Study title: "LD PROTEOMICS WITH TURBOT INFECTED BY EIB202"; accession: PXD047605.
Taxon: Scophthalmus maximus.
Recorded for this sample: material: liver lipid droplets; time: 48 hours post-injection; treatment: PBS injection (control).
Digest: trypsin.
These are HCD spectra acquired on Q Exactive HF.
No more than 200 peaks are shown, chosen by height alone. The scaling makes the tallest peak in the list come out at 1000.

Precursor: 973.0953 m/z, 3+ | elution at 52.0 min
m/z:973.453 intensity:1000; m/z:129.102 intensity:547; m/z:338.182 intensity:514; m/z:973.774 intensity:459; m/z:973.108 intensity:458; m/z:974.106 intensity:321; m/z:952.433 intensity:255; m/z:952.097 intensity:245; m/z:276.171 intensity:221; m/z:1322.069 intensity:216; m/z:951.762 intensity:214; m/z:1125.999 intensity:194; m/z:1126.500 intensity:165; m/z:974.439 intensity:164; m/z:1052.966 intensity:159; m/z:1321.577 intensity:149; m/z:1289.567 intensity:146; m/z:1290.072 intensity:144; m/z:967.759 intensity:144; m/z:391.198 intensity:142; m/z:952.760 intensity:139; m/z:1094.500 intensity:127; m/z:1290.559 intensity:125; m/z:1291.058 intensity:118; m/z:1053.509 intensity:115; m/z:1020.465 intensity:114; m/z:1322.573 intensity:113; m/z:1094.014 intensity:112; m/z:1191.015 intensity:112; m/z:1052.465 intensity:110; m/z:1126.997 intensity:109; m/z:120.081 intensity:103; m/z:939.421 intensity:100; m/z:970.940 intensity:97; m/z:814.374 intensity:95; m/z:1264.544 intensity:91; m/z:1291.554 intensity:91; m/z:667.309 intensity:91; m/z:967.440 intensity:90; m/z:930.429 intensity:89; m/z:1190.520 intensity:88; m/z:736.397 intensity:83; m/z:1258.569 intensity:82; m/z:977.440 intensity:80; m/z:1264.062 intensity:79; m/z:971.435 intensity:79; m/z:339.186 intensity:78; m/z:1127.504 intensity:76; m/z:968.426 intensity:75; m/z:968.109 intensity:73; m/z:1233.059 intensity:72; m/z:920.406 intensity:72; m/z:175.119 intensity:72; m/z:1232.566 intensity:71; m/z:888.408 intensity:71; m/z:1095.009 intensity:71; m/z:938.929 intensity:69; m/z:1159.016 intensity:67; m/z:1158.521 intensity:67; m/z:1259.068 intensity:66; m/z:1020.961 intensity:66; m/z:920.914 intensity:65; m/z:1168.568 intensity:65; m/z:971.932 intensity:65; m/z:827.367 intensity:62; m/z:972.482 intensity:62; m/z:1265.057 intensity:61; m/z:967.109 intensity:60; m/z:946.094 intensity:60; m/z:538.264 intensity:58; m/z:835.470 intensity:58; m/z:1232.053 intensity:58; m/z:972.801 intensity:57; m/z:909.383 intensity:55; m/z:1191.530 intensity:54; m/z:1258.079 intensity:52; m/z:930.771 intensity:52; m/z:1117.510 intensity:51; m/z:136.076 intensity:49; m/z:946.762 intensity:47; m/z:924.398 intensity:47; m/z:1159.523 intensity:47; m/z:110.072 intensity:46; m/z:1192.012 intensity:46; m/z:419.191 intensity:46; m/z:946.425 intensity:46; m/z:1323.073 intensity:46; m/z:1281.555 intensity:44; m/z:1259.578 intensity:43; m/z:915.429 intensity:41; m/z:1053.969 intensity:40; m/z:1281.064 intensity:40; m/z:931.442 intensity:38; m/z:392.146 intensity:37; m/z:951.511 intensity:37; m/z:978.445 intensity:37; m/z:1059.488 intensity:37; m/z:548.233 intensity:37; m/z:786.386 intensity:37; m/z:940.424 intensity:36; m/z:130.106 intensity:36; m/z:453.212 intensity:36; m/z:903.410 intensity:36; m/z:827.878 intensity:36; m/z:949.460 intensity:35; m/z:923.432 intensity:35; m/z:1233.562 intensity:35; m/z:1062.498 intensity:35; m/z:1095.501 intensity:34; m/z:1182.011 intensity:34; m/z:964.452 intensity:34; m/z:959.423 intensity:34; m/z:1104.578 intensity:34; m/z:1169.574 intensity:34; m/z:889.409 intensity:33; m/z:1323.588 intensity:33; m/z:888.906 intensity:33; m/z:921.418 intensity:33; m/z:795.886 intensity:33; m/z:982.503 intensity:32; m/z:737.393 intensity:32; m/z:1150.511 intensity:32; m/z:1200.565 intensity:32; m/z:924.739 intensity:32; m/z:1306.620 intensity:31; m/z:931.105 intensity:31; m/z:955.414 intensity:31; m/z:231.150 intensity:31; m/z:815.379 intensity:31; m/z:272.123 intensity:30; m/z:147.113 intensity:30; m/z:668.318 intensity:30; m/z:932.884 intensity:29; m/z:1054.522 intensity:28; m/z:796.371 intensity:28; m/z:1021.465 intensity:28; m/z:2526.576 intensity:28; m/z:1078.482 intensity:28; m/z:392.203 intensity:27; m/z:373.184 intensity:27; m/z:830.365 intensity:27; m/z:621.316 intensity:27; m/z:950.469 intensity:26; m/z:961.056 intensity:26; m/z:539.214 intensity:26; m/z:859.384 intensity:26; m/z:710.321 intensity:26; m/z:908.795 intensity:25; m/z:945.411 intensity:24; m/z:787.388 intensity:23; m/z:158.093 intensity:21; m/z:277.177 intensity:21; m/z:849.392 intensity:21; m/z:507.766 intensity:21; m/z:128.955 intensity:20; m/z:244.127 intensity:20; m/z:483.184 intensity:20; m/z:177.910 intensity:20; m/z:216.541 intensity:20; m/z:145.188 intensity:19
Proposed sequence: FKDFEFYTGESM(ox)NHDAM(ox)VGLLDYR
Match confidence: 0.99
Chemical formula: C130H185N31O42S2
Calculated mass: 2916.2735 Da
Precursor mass error: -3.2 ppm
Share of listed intensity explained: 49%
Bond coverage: 16 of 23
Stretches of unproven order: F1-K2, G9-E10, S11-H14, G19-L21
Matched peaks: 110.072 Imm-H | 120.081 Imm-F | 136.076 Imm-Y | 158.093 y1-17 | 175.119 y1 | 276.171 b2 | 277.177 b2 iso1 | 338.182 y2 | 339.186 y2 iso1 | 373.184 b3-18 | 391.198 b3 | 392.146 DFE internal | 392.203 b3 iso1 | 453.212 y3 | 538.264 b4 | 539.214 DFEF internal | 667.309 b5 | 668.318 b5 iso1 | 736.397 y6 | 786.386 a6 | 787.388 a6 iso1 | 796.371 b6-18 | 814.374 b6 | 815.379 b6 iso1 | 827.367 y14^2 | 835.470 y7 | 888.408 y16-64^2 | 888.906 y16-64^2 iso1 | 889.409 y16-64^2 iso2 | 920.406 y16^2 | 920.914 y16^2 iso1 | 921.418 y16^2 iso2 | 932.884 b15^2 | 938.929 y17-64^2 | 951.762 prec-64^3 | 952.097 prec-64^3 iso1 | 952.433 prec-64^3 iso2 | 952.760 prec-64^3 iso3 | 959.423 b7-18 | 967.109 prec-18^3 | 967.440 prec-18^3 iso1 | 970.940 y17^2 | 971.435 y17^2 iso1 | 971.932 y17^2 iso2 | 977.440 b7 | 978.445 b7 iso1 | 982.503 y8 | 1020.465 y18-64^2 | 1020.961 y18-64^2 iso1 | 1021.465 y18-64^2 iso2 | 1052.465 y18^2 | 1052.966 y18^2 iso1 | 1078.482 b8 | 1117.510 b9-18 | 1125.999 y19^2 | 1126.500 y19^2 iso1 | 1126.997 y19^2 iso2 | 1127.504 y19^2 iso3 | 1158.521 y20-64^2 | 1159.016 y20-64^2 iso1 | 1159.523 y20-64^2 iso2 | 1168.568 y10 | 1169.574 y10 iso1 | 1182.011 y20-17^2 | 1190.520 y20^2 | 1191.015 y20^2 iso1 | 1232.053 y21-64^2 | 1264.062 y21^2 | 1264.544 b10 | 1289.567 y22-64^2 | 1290.072 y22-64^2 iso1 | 1321.577 y22^2 | 1322.069 y22^2 iso1 | 1322.573 y22^2 iso2 | 1323.073 y22^2 iso3